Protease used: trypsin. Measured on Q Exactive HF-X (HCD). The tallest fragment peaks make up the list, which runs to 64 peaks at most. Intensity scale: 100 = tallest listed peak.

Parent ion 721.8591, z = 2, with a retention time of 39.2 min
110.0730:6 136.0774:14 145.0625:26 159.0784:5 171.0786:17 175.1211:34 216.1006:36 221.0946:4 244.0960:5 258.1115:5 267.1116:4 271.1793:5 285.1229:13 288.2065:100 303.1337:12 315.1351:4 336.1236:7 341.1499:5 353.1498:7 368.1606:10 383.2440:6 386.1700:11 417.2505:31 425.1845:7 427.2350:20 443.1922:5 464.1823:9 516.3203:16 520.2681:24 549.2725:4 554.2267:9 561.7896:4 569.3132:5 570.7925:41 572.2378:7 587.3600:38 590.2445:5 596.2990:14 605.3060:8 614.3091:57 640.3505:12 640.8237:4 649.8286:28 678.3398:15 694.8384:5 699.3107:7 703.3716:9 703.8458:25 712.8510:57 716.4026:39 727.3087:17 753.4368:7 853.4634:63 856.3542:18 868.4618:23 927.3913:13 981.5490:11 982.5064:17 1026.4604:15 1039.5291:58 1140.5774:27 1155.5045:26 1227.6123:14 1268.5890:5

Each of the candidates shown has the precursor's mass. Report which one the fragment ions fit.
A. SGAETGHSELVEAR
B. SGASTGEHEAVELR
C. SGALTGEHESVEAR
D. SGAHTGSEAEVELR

B. Ion types: b and y; matched: 12 for A, 27 for B, 8 for C and 17 for D.

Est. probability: 99%
Assignments: 110.07 [imm. H] | 145.06 [b2] | 159.08 [AS internal] | 175.12 [y1] | 216.10 [b3] | 267.11 [EH internal] | 271.18 [y2-NH3] | 285.12 [b4-H2O] | 288.21 [y2] | 303.13 [b4] | 386.17 [b5-H2O] | 417.25 [y3] | 425.18 [TGEH internal] | 427.24 [y7(2+)] | 443.19 [b6-H2O] | 516.32 [y4] | 520.27 [y9(2+)] | 561.79 [y10-H2O(2+)] | 570.79 [y10(2+)] | 572.24 [b7-H2O] | 587.36 [y5] | 590.24 [b7] | 605.31 [y11-H2O(2+)] | 614.31 [y11(2+)] | 640.82 [y12-H2O(2+)] | 649.83 [y12(2+)] | 678.34 [y13(2+)] | 699.31 [a8] | 712.85 [prec-H2O(2+)] | 716.40 [y6] | 727.31 [b8] | 853.46 [y7] | 856.35 [b9] | 927.39 [b10] | 982.51 [y8] | 1026.46 [b11] | 1039.53 [y9] | 1140.58 [y10] | 1155.50 [b12] | 1227.61 [y11] | 1268.59 [b13]